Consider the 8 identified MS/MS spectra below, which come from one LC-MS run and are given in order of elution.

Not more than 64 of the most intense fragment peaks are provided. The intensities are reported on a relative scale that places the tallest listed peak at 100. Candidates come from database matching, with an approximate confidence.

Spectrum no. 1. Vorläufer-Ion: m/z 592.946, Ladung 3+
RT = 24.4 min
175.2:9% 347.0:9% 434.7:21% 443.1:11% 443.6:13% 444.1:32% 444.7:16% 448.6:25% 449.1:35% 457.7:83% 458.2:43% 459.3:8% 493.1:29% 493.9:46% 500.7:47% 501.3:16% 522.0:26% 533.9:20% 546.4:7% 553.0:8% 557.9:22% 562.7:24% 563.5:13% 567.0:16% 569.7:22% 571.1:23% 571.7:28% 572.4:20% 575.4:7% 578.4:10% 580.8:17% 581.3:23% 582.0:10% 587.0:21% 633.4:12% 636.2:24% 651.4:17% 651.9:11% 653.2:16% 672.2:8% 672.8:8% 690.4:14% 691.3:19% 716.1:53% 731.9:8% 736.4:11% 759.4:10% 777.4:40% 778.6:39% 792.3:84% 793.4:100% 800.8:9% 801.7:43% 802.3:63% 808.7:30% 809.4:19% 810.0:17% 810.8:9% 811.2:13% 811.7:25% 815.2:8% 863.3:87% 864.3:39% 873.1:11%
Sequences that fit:
  (+304.21)-EQAGSHAGVC(+57.02)EGDR (prob. 0.99)
PTMs: a TMTpro tag on the N-terminus and carbamidomethylation on C10; Formula: C64[13C]7H114N22[15N]2O27S
Peaks accounted for: y1+ = 175.2 | y3+ = 347.0 | y5+ = 636.2 | y7+ = 792.3 | y8+ = 863.3 | y9++ = 500.7 | y13++ = 672.2 | b3+ = 633.4 | b4+ = 690.4 | b5+ = 777.4 | b6++ = 457.7 | b8++ = 522.0 | b10++ = 651.4 | b11++ = 716.1 | b13++ = 802.3 | b5-H2O+ = 759.4 | prec-H2O+++ = 587.0 | y8+ iso1 = 864.3

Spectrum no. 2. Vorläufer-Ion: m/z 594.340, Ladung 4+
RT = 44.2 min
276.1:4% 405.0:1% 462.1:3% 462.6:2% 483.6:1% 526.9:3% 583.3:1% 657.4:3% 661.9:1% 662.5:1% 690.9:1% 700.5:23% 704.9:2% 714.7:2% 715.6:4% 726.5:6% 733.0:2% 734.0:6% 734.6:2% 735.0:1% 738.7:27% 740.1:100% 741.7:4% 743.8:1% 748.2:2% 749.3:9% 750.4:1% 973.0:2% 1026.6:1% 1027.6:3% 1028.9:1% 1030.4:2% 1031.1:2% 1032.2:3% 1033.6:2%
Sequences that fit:
  (+304.21)-AK(+304.21)DELNEK(+304.21)EETR (prob. 0.99)
PTMs: a TMTpro tag on the N-terminus, a TMTpro tag on K2 and a TMTpro tag on K8; Formula: C83[13C]21H175N21[15N]6O34
Peaks accounted for: y2+ = 276.1 | y9++ = 726.5 | b3++ = 462.6 | b4++ = 526.9 | b7++ = 704.9 | b10+++ = 700.5

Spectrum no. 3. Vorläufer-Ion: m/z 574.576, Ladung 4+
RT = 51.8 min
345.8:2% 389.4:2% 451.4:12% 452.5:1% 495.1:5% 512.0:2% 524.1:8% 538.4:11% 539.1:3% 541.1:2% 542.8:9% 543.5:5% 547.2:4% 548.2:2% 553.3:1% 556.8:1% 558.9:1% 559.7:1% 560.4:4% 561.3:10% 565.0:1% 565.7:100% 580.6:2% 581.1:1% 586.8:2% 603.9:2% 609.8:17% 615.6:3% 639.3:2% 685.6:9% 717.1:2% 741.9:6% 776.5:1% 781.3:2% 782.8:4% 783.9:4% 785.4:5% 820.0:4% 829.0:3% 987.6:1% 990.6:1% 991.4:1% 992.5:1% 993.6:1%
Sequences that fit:
  (+304.21)-K(+304.21)VDDSSELSSTSK(+304.21) (prob. 0.99)
PTMs: a TMTpro tag on the N-terminus, a TMTpro tag on K1 and a TMTpro tag on K13; Formula: C79[13C]21H170N18[15N]6O35
Peaks accounted for: y1+ = 451.4 | y2+ = 538.4 | y3+ = 639.3 | y9++ = 615.6 | b7++ = 685.6 | b8++ = 741.9 | b9++ = 785.4 | b10++ = 829.0 | b10-H2O++ = 820.0 | y1+ iso1 = 452.5

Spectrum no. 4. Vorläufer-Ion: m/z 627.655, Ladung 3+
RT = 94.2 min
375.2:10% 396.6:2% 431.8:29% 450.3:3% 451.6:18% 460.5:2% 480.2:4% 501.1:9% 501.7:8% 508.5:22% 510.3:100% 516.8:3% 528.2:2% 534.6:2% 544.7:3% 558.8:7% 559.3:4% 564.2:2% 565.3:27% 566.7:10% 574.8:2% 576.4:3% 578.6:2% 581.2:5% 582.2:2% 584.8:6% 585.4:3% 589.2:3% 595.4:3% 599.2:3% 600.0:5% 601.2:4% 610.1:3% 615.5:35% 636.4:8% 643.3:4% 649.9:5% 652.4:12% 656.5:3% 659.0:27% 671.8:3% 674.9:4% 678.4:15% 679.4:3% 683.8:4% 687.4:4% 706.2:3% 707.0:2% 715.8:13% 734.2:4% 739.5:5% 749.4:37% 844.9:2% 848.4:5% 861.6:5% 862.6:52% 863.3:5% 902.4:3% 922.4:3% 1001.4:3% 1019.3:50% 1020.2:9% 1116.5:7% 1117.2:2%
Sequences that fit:
  (+304.21)-MTVIIPGMNSDNER (prob. 0.90)
PTMs: a TMTpro tag on the N-terminus; Formula: C72[13C]7H134N20[15N]2O26S2
Peaks accounted for: y6+ = 734.2 | y8+ = 922.4 | y9+ = 1019.3 | y9++ = 510.3 | y10++ = 566.7 | b3+ = 636.4 | b4+ = 749.4 | b4++ = 375.2 | b5+ = 862.6 | b5++ = 431.8 | y9-H2O++ = 501.1 | b8-H2O++ = 565.3 | y9+ iso1 = 1020.2

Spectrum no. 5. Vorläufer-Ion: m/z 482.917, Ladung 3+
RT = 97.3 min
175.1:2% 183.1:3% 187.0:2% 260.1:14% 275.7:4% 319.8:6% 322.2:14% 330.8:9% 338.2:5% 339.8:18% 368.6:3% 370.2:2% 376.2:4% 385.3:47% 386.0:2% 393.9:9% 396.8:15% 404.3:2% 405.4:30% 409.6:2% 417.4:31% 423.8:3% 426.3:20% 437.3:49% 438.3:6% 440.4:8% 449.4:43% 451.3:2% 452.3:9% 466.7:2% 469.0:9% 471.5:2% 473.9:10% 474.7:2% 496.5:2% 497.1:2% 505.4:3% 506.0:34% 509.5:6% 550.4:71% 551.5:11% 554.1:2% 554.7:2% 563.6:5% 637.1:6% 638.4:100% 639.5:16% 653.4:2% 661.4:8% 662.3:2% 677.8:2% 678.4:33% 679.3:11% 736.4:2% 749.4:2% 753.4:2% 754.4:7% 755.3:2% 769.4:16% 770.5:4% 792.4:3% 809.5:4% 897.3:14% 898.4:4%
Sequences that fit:
  (+304.21)-FGEMQLDFR (prob. 0.99)
PTMs: a TMTpro tag on the N-terminus; Formula: C59[13C]7H100N14[15N]2O18S
Peaks accounted for: y2+ = 322.2 | y3+ = 437.3 | y4+ = 550.4 | y4++ = 275.7 | y5+ = 678.4 | y5++ = 339.8 | y6+ = 809.5 | y6++ = 405.4 | b1+ = 452.3 | b3+ = 638.4 | b4+ = 769.4 | b4++ = 385.3 | b5+ = 897.3 | b5++ = 449.4 | b6++ = 506.0 | y5-H2O++ = 330.8 | y6-NH3+ = 792.4 | b4-H2O++ = 376.2 | b5-H2O++ = 440.4 | y3+ iso1 = 438.3 | y4+ iso1 = 551.5 | b3+ iso1 = 639.5 | y5+ iso1 = 679.3 | b4+ iso1 = 770.5 | b5+ iso1 = 898.4

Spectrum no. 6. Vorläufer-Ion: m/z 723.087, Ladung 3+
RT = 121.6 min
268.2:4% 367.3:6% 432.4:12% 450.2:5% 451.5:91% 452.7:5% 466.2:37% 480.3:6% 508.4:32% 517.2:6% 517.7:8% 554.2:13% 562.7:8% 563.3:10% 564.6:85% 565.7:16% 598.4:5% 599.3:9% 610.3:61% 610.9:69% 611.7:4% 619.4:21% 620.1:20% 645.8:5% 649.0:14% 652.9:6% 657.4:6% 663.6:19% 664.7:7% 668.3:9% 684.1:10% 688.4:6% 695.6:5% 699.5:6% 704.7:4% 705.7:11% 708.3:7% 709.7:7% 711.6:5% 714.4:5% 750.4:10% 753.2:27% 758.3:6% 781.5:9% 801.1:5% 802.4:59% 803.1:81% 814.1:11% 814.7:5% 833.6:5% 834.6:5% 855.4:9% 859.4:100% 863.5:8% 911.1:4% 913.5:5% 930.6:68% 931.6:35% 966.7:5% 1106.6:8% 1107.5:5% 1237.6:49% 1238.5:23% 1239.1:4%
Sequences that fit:
  (+304.21)-C(+57.02)DAVLC(+57.02)TLPLGVLK(+304.21) (prob. 0.99)
PTMs: a TMTpro tag on the N-terminus, carbamidomethylation on C1, carbamidomethylation on C6 and a TMTpro tag on K14; Formula: C84[13C]14H169N19[15N]4O26S2
Peaks accounted for: y1+ = 451.5 | y2+ = 564.6 | y3+ = 663.6 | y5+ = 833.6 | y6+ = 930.6 | y6++ = 466.2 | y9++ = 652.9 | y10++ = 709.7 | b4+ = 750.4 | b5+ = 863.5 | b5++ = 432.4 | b7++ = 562.7 | b8+ = 1237.6 | b8++ = 619.4 | b9++ = 668.3 | b11++ = 753.2 | b12++ = 802.4 | b13++ = 859.4 | b7-H2O+ = 1106.6 | b8-H2O++ = 610.3 | y2+ iso1 = 565.7 | y3+ iso1 = 664.7 | y6+ iso1 = 931.6 | b7-H2O+ iso1 = 1107.5 | b8+ iso1 = 1238.5

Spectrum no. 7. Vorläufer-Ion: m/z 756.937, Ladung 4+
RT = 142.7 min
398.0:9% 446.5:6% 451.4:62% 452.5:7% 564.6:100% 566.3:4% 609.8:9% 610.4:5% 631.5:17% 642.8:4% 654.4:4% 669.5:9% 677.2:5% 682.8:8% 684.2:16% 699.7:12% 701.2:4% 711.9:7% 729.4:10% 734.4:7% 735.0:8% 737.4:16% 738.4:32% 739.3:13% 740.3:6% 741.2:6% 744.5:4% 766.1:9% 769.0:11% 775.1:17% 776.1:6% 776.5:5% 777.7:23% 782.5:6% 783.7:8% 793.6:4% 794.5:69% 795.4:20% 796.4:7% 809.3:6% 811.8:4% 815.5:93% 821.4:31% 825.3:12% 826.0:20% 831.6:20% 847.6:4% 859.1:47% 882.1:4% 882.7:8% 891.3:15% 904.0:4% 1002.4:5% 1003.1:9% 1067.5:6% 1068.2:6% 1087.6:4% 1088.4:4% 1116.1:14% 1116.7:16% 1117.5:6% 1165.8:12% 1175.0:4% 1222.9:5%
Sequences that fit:
  (+304.21)-VQVYPPVGAM(+15.99)SVLTQLQESLLK(+304.21) (prob. 0.90)
PTMs: a TMTpro tag on the N-terminus, oxidation on M10 and a TMTpro tag on K22; Formula: C125[13C]14H232N28[15N]4O39S
Peaks accounted for: y1+ = 451.4 | y2+ = 564.6 | y9++ = 682.8 | y18++ = 1116.1 | b3+ = 631.5 | b4+ = 794.5 | b4++ = 398.0 | b12++ = 775.1 | b13++ = 831.6 | b14++ = 882.1 | b16++ = 1003.1 | b4-H2O+ = 776.5 | b12-H2O++ = 766.1 | b19-H2O++ = 1165.8 | y1+ iso1 = 452.5 | b4+ iso1 = 795.4

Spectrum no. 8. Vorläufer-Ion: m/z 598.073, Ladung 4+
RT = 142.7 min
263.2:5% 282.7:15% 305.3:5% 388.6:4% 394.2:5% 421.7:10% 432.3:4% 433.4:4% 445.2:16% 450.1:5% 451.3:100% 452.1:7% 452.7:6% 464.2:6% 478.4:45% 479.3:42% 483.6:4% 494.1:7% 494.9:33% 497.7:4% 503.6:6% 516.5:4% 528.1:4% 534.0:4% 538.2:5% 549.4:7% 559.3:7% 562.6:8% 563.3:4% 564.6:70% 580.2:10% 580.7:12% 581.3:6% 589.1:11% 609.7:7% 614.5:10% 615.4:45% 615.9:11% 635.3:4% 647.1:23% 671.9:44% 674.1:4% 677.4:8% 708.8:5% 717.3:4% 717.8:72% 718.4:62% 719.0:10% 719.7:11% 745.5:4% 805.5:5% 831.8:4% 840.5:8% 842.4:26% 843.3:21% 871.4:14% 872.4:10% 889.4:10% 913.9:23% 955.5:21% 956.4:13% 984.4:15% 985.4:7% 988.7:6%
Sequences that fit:
  (+304.21)-GFAFDIPGFYDSGFLK(+304.21) (prob. 0.90)
PTMs: a TMTpro tag on the N-terminus and a TMTpro tag on K16; Formula: C104[13C]14H167N19[15N]4O29
Peaks accounted for: y1+ = 451.3 | y2+ = 564.6 | y2++ = 282.7 | y10++ = 717.8 | b3+ = 580.2 | b5+ = 842.4 | b6+ = 955.5 | b6++ = 478.4 | b14++ = 913.9 | y1+ iso1 = 452.1 | b6+ iso1 = 956.4

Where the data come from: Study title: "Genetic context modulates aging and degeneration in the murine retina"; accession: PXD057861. Taxonomy: Mus musculus. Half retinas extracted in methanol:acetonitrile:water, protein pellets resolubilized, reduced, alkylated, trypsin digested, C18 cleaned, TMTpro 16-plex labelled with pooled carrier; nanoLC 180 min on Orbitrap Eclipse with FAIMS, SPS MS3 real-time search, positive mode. Recorded for this sample: material: retina; mixed conditions: nine mouse strains at 4, 12 and 18 months, both sexes, plus pooled carrier channel. Cleavage enzyme: trypsin. The measurements used Orbitrap Eclipse as the mass spectrometer and CID for fragmentation. Low-resolution MS/MS; allow 0.5 m/z on fragment masses.